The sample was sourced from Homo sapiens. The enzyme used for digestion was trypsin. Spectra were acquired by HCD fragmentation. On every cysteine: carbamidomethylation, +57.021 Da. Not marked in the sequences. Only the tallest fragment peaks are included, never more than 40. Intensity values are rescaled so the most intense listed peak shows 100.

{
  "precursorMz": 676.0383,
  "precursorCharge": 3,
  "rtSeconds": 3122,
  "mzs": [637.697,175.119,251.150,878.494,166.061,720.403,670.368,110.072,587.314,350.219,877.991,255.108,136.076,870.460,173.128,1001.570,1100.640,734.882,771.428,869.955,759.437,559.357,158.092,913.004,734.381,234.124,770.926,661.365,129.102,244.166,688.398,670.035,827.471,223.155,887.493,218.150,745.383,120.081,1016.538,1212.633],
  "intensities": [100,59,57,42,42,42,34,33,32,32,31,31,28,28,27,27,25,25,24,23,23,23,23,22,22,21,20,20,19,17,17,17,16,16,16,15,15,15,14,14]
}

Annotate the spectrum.
637.697 y17³⁺, 175.119 y1, 878.494 y16²⁺ 13C, 720.403 y13²⁺, 670.368 prec-NH3³⁺, 587.314 b5, 877.991 y16²⁺, 255.108 b2-NH3, 870.460 y8-NH3, 734.882 b13²⁺ 13C, 771.428 y14²⁺ 13C, 869.955 b16²⁺, 759.437 y7, 559.357 y5, 158.092 y1-NH3, 734.381 b13²⁺, 770.926 y14²⁺, 688.398 y6, 670.035 prec-H2O³⁺, 827.471 y15²⁺, 887.493 y8, 1016.538 y9, 1212.633 y11-NH3

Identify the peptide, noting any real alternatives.
* DRTLTPLGREQAELTGLR, 99%